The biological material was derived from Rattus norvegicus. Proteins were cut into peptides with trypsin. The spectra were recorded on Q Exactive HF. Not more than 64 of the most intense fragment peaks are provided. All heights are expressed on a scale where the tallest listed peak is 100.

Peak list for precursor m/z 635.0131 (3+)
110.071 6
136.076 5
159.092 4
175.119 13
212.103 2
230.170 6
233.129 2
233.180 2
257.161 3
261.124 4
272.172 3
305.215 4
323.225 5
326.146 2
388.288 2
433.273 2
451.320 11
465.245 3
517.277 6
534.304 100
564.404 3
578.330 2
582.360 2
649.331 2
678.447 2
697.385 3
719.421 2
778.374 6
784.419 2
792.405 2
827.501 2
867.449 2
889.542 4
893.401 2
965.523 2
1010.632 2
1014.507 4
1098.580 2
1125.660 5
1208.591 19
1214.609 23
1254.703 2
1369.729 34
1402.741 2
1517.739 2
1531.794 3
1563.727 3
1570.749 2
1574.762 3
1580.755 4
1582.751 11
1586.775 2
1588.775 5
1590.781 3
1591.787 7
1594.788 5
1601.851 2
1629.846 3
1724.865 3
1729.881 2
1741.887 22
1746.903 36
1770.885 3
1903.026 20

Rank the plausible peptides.
[+304.2071]-C[+57.0215]LK[+304.2071]DEDPYVR
How sure: 99%
Alternative assignments: nothing close

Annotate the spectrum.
{"y4": 534.304, "b6": 1369.729, "precursor": 1903.026, "y1": 175.119, "y6": 778.374, "y4-17": 517.277, "immonium Y": 136.076, "b4": 1125.660, "intact tag": 305.215, "internal PY": 261.124, "b1": 465.245, "b8": 1629.846, "y2-17": 257.161, "a8": 1601.851, "b3": 1010.632, "internal PY-28": 233.129, "y5": 649.331, "b5": 1254.703, "y7": 893.401, "internal K[+304.2071]DED": 792.405, "b2": 578.330}

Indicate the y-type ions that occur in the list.
y1, y4, y5, y6 and y7.

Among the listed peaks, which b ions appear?
b1, b2, b3, b4, b5, b6 and b8.

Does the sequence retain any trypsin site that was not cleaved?
n = 1; after K3.

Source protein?
AP-1 complex subunit beta-1 (Ap1b1, P52303), residues 129 to 138 (other genes whose proteins hold it: 1).